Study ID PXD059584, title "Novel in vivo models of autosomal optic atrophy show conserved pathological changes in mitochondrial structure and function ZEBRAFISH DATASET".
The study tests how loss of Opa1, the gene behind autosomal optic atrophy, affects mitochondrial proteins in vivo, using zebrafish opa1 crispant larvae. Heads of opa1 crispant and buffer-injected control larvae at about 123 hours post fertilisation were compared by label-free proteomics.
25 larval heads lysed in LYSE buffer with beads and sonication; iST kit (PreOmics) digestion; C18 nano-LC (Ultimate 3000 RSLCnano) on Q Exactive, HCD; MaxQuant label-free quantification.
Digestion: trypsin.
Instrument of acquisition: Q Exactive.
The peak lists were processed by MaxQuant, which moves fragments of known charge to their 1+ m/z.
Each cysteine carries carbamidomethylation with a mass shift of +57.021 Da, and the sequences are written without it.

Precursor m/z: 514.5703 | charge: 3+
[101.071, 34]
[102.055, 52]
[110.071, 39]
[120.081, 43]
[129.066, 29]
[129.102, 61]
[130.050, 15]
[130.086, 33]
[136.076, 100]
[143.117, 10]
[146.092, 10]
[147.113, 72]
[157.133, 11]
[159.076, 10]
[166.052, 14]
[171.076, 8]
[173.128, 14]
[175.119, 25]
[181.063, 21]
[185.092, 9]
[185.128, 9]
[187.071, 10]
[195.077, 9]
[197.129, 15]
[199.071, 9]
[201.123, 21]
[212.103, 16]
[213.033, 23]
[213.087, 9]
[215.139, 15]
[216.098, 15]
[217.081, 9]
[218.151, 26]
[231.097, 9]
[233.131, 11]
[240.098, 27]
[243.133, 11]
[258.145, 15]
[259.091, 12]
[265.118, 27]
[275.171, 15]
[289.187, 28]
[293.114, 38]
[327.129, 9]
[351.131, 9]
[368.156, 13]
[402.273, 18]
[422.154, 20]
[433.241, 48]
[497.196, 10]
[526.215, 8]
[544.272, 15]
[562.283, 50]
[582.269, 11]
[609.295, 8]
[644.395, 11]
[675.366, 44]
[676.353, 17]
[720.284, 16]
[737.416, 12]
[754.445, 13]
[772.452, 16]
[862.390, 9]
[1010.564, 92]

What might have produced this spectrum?
YEESQTELESAQK
Confidence in the match: almost certain, 99%

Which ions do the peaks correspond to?
101.071 → immonium Q
102.055 → immonium E
129.102 → y1-H2O
130.086 → y1-NH3
136.076 → immonium Y
147.113 → y1
258.145 → y2-NH3
265.118 → a2
275.171 → y2
293.114 → b2
422.154 → b3
433.241 → y4
544.272 → y5-H2O
562.283 → y5
675.366 → y6
720.284 → b6-H2O